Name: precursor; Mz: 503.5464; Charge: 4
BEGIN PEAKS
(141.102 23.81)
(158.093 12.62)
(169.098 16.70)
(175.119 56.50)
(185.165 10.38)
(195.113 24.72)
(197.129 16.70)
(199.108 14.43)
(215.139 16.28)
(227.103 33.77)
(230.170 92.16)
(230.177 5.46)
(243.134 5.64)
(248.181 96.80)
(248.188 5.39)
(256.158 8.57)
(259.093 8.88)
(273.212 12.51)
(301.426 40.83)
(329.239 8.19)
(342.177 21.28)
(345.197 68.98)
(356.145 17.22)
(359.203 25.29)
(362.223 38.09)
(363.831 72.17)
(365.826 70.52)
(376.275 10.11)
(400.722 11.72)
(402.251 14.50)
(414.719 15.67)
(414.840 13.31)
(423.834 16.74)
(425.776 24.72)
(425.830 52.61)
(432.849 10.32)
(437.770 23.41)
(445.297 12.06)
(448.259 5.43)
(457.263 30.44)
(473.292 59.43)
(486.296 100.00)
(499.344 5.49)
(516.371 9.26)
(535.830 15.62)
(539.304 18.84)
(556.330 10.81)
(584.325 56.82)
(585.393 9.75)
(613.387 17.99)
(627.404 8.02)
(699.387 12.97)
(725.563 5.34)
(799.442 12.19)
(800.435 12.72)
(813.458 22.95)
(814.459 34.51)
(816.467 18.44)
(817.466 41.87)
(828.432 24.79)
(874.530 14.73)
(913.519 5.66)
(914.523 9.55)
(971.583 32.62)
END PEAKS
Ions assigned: 175.119 is y1 +R, 359.203 is y3 +PS, 402.251 is y5^2 +SK(tmt), 874.530 is y6 +A, 437.770 is y6^2, 971.583 is y7 +P, 486.296 is y7^2, 535.830 is y8^2 +V, 473.292 is b2 +DK(tmt), 699.387 is b4 +PE, 828.432 is b5 +E, 414.719 is b5^2, 158.093 is y1-17, 342.177 is y3-17, 445.297 is a2, 800.435 is a5, 356.145 is internal PEE, 613.387 is internal PASK(tmt), 230.170 is whole tag
Best candidate: DK(tmt)PEEIVPASK(tmt)PSR (99%)
Chemical formula: C83[13C]8H153N21[15N]2O27
Precursor mass error: +2.5 ppm
Bonds covered: 9 of 13
Protein: SH3 and multiple ankyrin repeat domains protein 2 (Shank2, Q80Z38)
Position in protein: 395-408
Measured neutral mass: 2010.156 Da
Order taken from the database: D1-K2, P3-E4, S10-K11, P12-S13

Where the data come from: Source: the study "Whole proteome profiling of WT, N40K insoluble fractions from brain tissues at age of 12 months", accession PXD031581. The sample originates from Mus musculus. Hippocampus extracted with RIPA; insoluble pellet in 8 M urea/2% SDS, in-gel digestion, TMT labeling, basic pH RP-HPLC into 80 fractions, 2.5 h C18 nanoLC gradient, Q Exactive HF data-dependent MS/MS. Experimental condition: run type: fraction series; material: hippocampus; time: 12 months of age; extract: RIPA-insoluble fraction (8 M urea, 2% SDS); tmt mix: wild type and N40K transgenic; fraction: 35. For digestion, trypsin was used. Instrument: Q Exactive HF (fragmentation by HCD).